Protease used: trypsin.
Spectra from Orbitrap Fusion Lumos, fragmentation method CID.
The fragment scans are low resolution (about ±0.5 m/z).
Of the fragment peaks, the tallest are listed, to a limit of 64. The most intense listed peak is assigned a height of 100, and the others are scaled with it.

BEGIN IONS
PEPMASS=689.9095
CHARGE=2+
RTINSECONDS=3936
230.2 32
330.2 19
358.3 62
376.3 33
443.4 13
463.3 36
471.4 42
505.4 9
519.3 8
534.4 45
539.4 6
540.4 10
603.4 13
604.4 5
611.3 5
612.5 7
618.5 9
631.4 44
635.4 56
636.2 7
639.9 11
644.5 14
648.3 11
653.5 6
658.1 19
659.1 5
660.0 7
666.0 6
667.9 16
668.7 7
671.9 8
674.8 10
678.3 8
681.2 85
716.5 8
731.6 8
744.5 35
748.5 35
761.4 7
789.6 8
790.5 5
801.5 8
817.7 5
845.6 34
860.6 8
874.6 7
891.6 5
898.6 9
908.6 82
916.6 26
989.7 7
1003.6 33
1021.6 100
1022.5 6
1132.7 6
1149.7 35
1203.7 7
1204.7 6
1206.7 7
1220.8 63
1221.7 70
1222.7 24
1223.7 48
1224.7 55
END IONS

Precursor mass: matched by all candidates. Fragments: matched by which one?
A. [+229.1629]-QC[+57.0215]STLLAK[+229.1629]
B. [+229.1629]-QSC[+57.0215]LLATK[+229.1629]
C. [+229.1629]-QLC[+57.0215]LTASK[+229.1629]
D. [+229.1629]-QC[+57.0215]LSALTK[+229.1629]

Selected: C, [+229.1629]-QLC[+57.0215]LTASK[+229.1629].

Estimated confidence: confident
Labelled peaks: y7+ 1021.6 | precursor-H2O++ 681.2 | y6+ 908.6 | b1+ 358.3 | y4+ 635.4 | y3+ 534.4 | b3+ 631.4 | b2+ 471.4 | y2+ 463.3 | y5+ 748.5 | b4+ 744.5 | b5+ 845.6 | y1+ 376.3 | b7+ 1003.6 | b6+ 916.6 | a1+ 330.2 | a3+ 603.4 | a2+ 443.4 | y4-NH3+ 618.5 | b6-H2O+ 898.6 | a4+ 716.5 | y4+ 13C 636.2 | y7+ 13C 1022.5 | y6-NH3+ 891.6